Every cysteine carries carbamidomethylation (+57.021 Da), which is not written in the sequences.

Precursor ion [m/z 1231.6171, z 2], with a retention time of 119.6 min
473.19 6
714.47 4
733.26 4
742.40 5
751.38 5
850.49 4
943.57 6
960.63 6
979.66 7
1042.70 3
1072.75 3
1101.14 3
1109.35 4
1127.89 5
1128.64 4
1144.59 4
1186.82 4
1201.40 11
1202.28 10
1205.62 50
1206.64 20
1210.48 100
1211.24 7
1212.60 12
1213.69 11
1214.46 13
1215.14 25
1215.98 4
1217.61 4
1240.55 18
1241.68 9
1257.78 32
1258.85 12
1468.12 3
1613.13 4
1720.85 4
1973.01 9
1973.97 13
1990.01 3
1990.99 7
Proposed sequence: [Carbamyl]-SAREAALSNNSIPEEVYDNLVK (doubtful, 30%)
Fragment matches: 1205.62 = y10; 1257.78 = b12; 1206.64 = y10 isotope; 1240.55 = b12-NH3; 1973.97 = b18-NH3 isotope; 1258.85 = b12 isotope; 1241.68 = b12-NH3 isotope; 1973.01 = b18-NH3; 979.66 = y8; 473.19 = y4; 943.57 = b9; 742.40 = b7; 751.38 = y6; 1720.85 = y15; 714.47 = a7; 850.49 = y7; 1144.59 = b11; 1990.01 = b18

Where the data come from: The biological material was derived from Bacillus subtilis subsp. subtilis str. 168. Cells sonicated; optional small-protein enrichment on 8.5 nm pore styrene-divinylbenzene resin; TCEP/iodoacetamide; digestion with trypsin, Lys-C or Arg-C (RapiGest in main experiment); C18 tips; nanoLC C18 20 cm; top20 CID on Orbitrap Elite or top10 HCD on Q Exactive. Sample conditions: strain: 168 trp+; material: cells; extract: Lys-C digest; method: LTQ Orbitrap Elite, CID. Protease used: trypsin. Peptide fragmentation: CID. Fragments were measured at unit resolution, so match them within 0.5 m/z.